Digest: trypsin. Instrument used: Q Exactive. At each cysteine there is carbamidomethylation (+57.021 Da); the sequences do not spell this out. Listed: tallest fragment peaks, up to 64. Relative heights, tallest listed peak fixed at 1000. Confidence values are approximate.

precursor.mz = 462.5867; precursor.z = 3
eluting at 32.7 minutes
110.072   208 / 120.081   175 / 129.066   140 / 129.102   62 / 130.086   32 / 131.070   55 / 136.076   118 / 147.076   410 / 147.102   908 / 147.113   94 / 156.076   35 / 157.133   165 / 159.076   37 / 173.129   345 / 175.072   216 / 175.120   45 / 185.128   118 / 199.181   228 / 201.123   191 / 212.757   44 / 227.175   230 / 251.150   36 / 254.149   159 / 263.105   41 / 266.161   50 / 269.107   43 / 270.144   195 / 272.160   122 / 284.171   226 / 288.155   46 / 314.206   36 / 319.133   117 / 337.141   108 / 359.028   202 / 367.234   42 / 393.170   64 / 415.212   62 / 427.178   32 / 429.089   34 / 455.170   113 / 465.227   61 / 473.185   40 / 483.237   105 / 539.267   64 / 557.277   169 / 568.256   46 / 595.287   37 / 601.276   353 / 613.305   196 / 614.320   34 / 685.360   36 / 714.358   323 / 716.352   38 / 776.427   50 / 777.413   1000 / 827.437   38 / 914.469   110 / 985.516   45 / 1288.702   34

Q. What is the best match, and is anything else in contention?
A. SSLLASILGEMHK - secure, 99%

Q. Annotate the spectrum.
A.
a2 147.076
y5 601.276
y6 714.358
y2 284.171
b2 175.072
imm(H) 110.072
b3-18 270.144
int(LAS-18) 254.149
int(LAS) 272.160
int(GEMH) 455.170
y8 914.469
y1 147.113
y1-18 129.102
y3 415.212
y2-18 266.161
b3 288.155
y9 985.516
y7 827.437
int(SLL) 314.206
y1-17 130.086

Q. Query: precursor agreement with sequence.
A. The calculated m/z is 462.5868, so the error is -0.1 ppm.